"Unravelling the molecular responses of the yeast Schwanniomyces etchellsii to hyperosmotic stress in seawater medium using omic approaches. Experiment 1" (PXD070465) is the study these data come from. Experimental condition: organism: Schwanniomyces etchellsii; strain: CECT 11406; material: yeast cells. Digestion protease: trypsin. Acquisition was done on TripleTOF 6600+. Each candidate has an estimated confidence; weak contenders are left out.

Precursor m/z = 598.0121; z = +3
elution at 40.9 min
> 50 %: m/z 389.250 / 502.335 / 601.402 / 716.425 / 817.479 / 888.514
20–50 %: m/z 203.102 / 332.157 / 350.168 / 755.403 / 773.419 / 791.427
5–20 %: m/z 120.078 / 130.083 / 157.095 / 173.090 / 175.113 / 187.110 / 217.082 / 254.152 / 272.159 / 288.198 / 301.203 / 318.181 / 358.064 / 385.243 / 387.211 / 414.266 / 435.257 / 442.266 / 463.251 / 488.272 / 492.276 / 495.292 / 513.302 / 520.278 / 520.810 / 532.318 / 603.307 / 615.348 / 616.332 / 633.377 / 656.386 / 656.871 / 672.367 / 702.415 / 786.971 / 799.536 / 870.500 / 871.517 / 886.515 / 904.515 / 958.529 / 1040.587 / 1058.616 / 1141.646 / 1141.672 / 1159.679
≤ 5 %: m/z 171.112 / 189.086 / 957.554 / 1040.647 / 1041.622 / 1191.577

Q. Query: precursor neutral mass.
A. Computed: 1791.014 Da. Method: (m/z − 1.00728) × 3.

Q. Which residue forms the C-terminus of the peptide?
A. The residue is arginine (R).

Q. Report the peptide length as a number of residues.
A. 17 residues in total.

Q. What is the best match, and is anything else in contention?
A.
- TTFLGLTGLATDVITLR (high, 99%)

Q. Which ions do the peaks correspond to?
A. 171.112 is int LG, 173.090 is int AT, 189.086 is int TD-28, 203.102 is b2, 217.082 is int TD, 272.159 is int GLT, 288.198 is y2, 301.203 is y5(2+), 318.181 is int FLG, 332.157 is b3-18, 350.168 is b3, 385.243 is int LGLT, 389.250 is y3, 435.257 is a4, 463.251 is b4, 502.335 is y4, 520.278 is b5, 520.810 is y10-18(2+), 601.402 is y5, 615.348 is b6-18, 656.386 is y13-18(2+), 656.871 is y13-17(2+), 716.425 is y6, 773.419 is b8-18, 791.427 is b8, 817.479 is y7, 870.500 is y8-18, 886.515 is b9-18, 888.514 is y8, 904.515 is b9, 957.554 is b10-18, 1058.616 is y10, 1141.646 is y11-18, 1159.679 is y11

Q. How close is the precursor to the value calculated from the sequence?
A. Using the theoretical m/z of 598.0120, one obtains an error of +0.2 ppm.

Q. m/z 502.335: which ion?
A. For m/z 502.335, the assignment is y4: the last 4 residues (ITLR), charge 1+.

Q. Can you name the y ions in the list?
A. y2, y3, y4, y5, y6, y7, y8, y10 and y11.

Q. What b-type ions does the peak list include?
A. b2, b3, b4, b5, b8 and b9.